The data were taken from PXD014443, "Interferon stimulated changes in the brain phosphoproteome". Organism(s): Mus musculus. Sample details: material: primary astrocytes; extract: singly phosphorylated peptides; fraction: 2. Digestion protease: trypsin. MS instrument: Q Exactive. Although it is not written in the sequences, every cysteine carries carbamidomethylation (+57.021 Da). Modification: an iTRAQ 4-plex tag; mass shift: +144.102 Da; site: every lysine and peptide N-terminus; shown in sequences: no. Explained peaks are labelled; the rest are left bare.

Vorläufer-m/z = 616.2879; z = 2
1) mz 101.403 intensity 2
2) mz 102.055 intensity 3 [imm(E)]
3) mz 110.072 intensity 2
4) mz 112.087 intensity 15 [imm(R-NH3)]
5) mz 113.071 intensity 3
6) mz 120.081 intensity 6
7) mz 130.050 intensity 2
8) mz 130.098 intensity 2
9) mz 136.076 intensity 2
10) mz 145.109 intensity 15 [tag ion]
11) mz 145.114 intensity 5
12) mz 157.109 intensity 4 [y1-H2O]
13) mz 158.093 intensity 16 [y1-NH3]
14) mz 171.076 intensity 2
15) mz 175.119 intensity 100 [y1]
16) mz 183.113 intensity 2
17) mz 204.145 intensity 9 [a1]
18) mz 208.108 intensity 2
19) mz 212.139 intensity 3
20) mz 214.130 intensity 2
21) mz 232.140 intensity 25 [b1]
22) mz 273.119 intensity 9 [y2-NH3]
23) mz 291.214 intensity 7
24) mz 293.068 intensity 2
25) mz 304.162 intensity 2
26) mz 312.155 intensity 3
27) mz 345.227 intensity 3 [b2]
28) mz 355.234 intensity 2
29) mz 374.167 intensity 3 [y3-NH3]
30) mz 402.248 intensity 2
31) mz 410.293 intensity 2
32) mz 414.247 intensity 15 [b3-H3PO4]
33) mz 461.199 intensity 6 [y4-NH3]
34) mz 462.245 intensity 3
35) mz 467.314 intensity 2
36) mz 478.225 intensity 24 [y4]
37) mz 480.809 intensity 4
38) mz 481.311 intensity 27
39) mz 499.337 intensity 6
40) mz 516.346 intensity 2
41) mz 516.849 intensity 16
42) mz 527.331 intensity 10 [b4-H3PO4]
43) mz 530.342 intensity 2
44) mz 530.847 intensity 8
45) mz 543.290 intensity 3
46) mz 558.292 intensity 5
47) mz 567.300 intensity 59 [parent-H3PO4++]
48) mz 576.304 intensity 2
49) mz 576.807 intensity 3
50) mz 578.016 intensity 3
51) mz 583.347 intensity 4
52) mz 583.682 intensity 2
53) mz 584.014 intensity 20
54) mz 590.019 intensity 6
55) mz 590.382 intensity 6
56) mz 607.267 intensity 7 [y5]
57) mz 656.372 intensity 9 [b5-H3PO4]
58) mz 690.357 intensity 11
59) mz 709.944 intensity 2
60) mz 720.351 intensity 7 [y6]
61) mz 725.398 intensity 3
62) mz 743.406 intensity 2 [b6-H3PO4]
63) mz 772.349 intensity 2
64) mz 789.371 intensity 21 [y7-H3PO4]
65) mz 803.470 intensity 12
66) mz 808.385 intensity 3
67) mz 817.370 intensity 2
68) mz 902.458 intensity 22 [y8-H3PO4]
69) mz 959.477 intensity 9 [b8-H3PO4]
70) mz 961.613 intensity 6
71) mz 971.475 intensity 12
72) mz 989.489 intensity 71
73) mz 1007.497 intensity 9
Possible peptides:
  SLS[+79.9663]LESTDR, 0.99
Theoretical neutral mass: 1230.5615 Da
Mass error: -0.2 ppm
Intensity explained: 56%
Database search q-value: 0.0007
Source protein: Serine/threonine-protein kinase MRCK alpha (Cdc42bpa, Q3UU96)
Residues whose order the peaks leave open: S6-D8